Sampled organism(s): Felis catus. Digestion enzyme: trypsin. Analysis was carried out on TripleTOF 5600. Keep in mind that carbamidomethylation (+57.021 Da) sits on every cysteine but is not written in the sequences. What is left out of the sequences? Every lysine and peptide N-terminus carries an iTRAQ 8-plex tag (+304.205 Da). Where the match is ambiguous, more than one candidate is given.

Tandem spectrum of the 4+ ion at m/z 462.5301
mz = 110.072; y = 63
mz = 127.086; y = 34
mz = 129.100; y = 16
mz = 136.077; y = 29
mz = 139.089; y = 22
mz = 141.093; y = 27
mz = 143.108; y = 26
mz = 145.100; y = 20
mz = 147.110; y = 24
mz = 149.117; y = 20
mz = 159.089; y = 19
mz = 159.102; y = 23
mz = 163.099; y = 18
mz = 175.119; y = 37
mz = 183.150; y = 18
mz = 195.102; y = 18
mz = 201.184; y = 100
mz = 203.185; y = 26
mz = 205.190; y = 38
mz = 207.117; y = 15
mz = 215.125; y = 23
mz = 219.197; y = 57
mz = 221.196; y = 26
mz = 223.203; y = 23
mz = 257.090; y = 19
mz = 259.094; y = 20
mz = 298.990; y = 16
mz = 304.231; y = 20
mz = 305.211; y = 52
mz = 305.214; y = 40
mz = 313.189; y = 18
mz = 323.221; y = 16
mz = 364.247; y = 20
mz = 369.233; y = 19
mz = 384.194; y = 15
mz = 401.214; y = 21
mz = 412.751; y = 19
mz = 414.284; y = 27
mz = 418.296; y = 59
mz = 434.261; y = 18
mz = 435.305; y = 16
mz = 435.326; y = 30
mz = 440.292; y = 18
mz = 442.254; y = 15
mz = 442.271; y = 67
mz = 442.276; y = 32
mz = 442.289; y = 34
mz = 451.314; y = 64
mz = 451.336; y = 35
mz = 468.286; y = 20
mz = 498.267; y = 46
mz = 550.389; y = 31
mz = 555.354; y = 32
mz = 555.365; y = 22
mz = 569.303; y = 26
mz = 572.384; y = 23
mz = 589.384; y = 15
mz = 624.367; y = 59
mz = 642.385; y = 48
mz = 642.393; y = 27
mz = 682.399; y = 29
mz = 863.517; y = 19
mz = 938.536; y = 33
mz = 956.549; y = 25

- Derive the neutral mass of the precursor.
  1846.091 Da, obtained as 4 × (m/z − 1.00728).

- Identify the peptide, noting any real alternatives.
  HLSISNMPLVK (prob. 99%)

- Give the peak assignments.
  442.271 (b1) | 451.314 (y1) | 110.072 (Imm-H) | 624.367 (b3-H2O) | 305.211 (intact tag) | 642.385 (b3) | 938.536 (b6-H2O) | 555.354 (b2) | 550.389 (y2) | 414.284 (a1) | 956.549 (b6) | 369.233 (b4-H2O++) | 412.751 (b5-H2O++)

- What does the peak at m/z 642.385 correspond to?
  The signal at m/z 642.385 corresponds to b3, namely the first 3 residues (HLS), charge 1+.

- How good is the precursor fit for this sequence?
  The m/z should be 462.5313 in theory, so the error is -2.5 ppm.